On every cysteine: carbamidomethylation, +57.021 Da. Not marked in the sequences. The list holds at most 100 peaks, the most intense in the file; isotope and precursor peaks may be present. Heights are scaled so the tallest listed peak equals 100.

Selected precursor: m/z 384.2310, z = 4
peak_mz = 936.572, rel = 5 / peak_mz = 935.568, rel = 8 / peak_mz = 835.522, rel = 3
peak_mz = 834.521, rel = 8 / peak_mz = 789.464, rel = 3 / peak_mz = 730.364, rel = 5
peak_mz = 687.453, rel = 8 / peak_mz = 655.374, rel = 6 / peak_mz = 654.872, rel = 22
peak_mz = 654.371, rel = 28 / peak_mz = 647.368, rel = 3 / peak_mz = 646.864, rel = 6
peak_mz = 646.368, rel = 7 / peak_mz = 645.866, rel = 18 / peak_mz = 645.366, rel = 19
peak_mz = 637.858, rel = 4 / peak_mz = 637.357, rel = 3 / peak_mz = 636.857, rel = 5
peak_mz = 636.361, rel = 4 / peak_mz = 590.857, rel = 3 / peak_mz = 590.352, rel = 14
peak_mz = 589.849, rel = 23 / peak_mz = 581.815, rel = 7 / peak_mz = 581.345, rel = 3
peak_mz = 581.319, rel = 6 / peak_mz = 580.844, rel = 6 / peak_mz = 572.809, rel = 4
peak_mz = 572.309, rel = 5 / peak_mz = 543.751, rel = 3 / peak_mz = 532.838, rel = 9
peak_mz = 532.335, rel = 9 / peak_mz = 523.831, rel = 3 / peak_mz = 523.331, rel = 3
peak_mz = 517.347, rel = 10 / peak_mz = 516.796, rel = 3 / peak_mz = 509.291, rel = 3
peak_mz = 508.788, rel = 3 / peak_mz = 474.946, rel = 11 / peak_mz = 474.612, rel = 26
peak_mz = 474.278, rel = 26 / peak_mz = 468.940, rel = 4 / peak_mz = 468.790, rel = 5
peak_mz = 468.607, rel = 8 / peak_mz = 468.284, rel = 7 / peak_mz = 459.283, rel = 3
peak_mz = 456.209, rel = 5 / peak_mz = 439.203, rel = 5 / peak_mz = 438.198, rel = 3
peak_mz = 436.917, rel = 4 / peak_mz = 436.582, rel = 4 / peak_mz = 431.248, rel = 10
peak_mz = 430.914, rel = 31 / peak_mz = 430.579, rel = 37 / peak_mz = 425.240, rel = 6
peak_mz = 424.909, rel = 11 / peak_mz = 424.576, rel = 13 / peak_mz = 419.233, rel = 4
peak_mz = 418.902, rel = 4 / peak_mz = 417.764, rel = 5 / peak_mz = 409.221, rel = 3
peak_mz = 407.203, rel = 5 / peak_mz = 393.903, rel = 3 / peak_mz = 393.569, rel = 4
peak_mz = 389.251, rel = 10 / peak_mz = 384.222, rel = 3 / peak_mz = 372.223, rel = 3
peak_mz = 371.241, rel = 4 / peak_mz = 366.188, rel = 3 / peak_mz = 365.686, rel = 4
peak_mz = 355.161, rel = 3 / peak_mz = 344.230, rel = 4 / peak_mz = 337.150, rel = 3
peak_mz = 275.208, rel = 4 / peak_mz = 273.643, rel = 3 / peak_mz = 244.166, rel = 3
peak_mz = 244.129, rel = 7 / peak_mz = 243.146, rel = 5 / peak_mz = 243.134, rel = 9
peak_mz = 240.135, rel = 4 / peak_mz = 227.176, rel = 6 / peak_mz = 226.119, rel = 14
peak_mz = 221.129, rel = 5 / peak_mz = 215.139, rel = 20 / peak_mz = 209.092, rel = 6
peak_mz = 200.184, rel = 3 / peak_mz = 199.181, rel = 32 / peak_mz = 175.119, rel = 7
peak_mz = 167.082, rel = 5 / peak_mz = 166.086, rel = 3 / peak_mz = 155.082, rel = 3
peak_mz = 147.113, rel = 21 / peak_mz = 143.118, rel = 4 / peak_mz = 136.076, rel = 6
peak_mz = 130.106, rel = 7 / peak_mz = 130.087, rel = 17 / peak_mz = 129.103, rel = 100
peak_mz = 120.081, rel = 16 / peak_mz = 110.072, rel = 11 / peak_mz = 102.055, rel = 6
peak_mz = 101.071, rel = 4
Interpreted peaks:
| m/z | ion |
|---|---|
| 129.10 | y1-H2O+ |
| 199.18 | a2+ |
| 654.37 | y11++ |
| 474.61 | y12+++ isotope |
| 474.28 | y12+++ |
| 589.85 | y10++ |
| 654.87 | y11++ isotope |
| 147.11 | y1+ |
| 645.37 | y11-H2O++ |
| 645.87 | y11-H2O++ isotope |
| 130.09 | y1-NH3+ |
| 120.08 | imm F |
| 590.35 | y10++ isotope |
| 474.95 | y12+++ 2nd isotope |
| 389.25 | y3+ |
| 517.35 | y4+ |
| 532.34 | y9++ |
| 532.84 | y9++ isotope |
| 687.45 | y6+ |
| 935.57 | y8+ |
| 834.52 | y7+ |
| 646.37 | y11-H2O++ 2nd isotope |
| 130.11 | y1-H2O+ isotope |
| 468.28 | y8++ |
| 580.84 | y10-H2O++ |
| 102.06 | imm E |
| 655.37 | y11++ 2nd isotope |
| 227.18 | b2+ |
| 646.86 | y11-H2O++ 3rd isotope |
| 936.57 | y8+ isotope |
| 468.79 | y8++ isotope |
| 417.76 | y7++ |
| 371.24 | y3-H2O+ |
| 393.57 | y10+++ |
| 436.92 | y11+++ isotope |
| 275.21 | y2+ |
| 436.58 | y11+++ |
| 344.23 | y6++ |
| 200.18 | a2+ isotope |
| 835.52 | y7+ isotope |
| 459.28 | y8-H2O++ |
| 581.35 | y10-H2O++ isotope |
| 393.90 | y10+++ isotope |
| 372.22 | y3-NH3+ |
| 523.83 | y9-H2O++ isotope |
| 590.86 | y10++ 2nd isotope |
| 523.33 | y9-H2O++ |
Candidates, best first:
  IIEDKTFGLKNKK: 0.99
Modified residues: none | Explained intensity: 62% | Taxon: Homo sapiens | Order not fixed by the main ion series: G8-L9

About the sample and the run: Sampled organism(s): Homo sapiens. Experimental condition: strain: K562; material: cytoplasmic fraction; extract: total protein; method: nanoLC-MS/MS Q Exactive Plus, data-dependent; fraction: unfractionated. Proteolytic enzyme: trypsin. The technique used to fragment the peptides was HCD.